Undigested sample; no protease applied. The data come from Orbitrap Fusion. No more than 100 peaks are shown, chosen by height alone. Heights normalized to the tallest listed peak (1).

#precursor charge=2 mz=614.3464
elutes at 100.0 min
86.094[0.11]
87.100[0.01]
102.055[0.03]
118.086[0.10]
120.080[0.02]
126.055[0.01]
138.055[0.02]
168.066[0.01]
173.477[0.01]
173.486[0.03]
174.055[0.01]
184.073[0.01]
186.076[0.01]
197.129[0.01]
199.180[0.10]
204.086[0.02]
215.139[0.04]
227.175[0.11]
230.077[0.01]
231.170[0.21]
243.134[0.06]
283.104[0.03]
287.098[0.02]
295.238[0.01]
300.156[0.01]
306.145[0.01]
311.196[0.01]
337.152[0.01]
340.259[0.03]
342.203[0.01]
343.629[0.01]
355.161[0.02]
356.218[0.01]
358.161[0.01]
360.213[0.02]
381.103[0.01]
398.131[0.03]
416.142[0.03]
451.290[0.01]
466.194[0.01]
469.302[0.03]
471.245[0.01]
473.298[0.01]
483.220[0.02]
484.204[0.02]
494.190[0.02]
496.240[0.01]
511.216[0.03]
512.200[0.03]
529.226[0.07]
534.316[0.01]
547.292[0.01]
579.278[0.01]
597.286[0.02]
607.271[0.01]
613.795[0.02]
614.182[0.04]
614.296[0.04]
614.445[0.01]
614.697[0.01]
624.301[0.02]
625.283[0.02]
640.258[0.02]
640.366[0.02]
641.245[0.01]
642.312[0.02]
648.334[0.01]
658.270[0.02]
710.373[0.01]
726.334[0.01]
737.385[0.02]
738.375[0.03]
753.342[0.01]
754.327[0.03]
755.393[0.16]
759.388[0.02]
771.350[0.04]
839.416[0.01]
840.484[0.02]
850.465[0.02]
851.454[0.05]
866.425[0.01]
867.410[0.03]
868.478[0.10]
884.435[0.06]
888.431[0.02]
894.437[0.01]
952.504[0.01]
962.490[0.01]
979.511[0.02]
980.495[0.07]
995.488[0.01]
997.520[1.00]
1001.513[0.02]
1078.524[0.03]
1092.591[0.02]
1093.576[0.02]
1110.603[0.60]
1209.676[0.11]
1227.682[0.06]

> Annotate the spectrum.
imm(E) 102.055, y1 118.086, a2 199.180, internal LE-CO 215.139, b2 227.175, internal ND 230.077, y2 231.170, internal LE 243.134, internal GND 287.098, internal LEG 300.156, b3 340.259, y3-H2O 342.203, internal ILE 356.218, internal DIE 358.161, y3 360.213, internal EGND 416.142, b4-H2O 451.290, b4 469.302, internal DIEL 471.245, y4 473.298, b6 640.366, b7-H2O 737.385, b7 755.393, y7 759.388, a8 840.484, b8-H2O 850.465, b8-NH3 851.454, b8 868.478, y8 888.431, b9-H2O 979.511, b9-NH3 980.495, b9 997.520, y9 1001.513, b10-H2O 1092.591, b10-NH3 1093.576, b10 1110.603, precursor 1227.682

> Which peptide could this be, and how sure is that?
LILEGNDIELV
Confidence: 99%